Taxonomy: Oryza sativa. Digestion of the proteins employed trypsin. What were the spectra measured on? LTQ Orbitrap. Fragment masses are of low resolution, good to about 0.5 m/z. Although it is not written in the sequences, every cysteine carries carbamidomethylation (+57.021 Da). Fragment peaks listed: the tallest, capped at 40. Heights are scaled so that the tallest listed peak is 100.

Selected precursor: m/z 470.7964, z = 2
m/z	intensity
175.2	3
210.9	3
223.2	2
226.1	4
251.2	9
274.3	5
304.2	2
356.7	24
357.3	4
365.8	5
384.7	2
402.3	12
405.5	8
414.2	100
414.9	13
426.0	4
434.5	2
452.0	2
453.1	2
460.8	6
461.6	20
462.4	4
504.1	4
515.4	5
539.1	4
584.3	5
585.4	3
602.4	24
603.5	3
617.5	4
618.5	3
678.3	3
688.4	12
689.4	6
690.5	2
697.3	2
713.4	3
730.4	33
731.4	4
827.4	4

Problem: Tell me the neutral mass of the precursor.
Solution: 939.578 Da; that is (m/z − 1.00728) times 2.

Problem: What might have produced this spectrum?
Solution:
* LPQSLQVR, confident, 99%

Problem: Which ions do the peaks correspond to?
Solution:
175.2 → y1
274.3 → y2
402.3 → y3
515.4 → y4
602.4 → y5
730.4 → y6
365.8 → y6(2+)
827.4 → y7
414.2 → y7(2+)
584.3 → y5-H2O
713.4 → y6-NH3
356.7 → y6-H2O(2+)
461.6 → p-H2O(2+)
603.5 → y5 iso1
731.4 → y6 iso1

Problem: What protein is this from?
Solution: Os02g0582400 protein (Os02g0582400, A0A0P0VKX6), residues 148 to 155; number of other genes with the same peptide: 1.

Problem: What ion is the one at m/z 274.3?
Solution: The ion at m/z 274.3 is y2, corresponding to the last 2 residues (VR), charge 1+.

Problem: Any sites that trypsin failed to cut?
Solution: No missed sites.